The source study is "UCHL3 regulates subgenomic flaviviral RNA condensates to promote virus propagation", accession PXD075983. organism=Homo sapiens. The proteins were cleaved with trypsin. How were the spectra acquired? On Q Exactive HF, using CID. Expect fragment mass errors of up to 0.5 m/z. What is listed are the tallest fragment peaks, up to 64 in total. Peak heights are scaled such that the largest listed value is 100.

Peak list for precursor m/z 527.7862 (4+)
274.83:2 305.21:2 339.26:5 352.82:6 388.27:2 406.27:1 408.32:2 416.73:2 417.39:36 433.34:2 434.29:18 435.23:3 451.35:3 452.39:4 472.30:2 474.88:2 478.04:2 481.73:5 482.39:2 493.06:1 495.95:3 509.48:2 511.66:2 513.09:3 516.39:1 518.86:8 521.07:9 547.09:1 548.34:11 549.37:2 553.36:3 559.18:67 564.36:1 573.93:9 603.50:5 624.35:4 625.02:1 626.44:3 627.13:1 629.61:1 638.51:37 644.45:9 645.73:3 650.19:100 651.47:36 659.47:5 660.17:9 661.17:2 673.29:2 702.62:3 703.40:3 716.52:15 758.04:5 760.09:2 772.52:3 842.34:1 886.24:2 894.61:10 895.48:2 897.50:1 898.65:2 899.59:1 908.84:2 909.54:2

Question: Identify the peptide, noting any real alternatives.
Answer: {"[TMTpro]-ESRPENEEERPK[TMTpro]": "99%"}

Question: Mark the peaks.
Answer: b3(2+) (339.26) | y3(2+) (352.82) | y4(2+) (417.39) | b1 or y1-NH3 (434.29) | y1 (451.35) | b5(2+) (452.39) | b6(2+) (509.48) | b2 or b10(3+) (521.07) | y2 (548.34) | y2 iso1 (549.37) | y11(3+) (559.18) | b7(2+) (573.93) | y7(2+) (603.50) | b8(2+) (638.51) | y9(2+) (716.52)

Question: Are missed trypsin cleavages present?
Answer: None were missed.

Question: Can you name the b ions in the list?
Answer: b3, b5, b6, b7 and b8.

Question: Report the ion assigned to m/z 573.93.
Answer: The signal at m/z 573.93 corresponds to b7(2+), namely the first 7 residues (ESRPENE), charge 2+.

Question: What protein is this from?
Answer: Protein XRP2 (RP2, O75695), residues 14 to 25.